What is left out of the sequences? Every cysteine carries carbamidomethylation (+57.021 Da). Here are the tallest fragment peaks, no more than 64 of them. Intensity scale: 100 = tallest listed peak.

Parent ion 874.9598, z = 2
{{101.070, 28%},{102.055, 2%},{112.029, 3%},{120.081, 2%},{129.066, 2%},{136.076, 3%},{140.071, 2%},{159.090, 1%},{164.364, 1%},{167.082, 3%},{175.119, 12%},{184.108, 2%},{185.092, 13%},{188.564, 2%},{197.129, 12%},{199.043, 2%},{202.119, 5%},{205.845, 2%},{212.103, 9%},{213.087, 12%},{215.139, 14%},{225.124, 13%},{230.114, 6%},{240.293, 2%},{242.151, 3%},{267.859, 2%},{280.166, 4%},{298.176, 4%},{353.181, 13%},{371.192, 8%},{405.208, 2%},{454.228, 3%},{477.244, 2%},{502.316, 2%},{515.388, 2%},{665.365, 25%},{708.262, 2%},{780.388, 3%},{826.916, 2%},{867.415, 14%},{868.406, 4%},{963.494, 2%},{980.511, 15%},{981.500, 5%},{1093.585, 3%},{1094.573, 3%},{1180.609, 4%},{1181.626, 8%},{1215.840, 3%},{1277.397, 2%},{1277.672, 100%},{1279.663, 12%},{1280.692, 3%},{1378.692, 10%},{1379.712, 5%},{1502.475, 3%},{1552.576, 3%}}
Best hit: ELQTPSILSDLFTER - 0.99
Molecular formula: C77H125N19O27; Calculated mass: 1747.8992 Da; Precursor error: +3.3 ppm; Share of listed intensity explained: 72%; Bonds covered: 10 of 14; Order not fixed by the main ion series: E1-Q3, L11-F12, T13-E14
Assigned peaks:
101.070: Imm-Q
102.055: a1
120.081: Imm-F
167.082: internal PS-H2O
175.119: y1
185.092: internal PS
202.119: internal QT-CO
212.103: internal QT-H2O
215.139: a2
225.124: b2-H2O
230.114: internal QT
242.151: internal LQ
280.166: internal PSI-H2O
298.176: internal PSI
353.181: b3-H2O
371.192: b3
405.208: y3
454.228: b4-H2O
665.365: y5
780.388: y6
867.415: y7
980.511: y8
1093.585: y9
1180.609: y10
1277.672: y11

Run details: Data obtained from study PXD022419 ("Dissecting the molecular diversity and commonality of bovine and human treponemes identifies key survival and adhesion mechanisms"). Sample details: organism: Treponema pedis; material: cell pellet. Proteins were proteolysed with trypsin. Run on Q Exactive.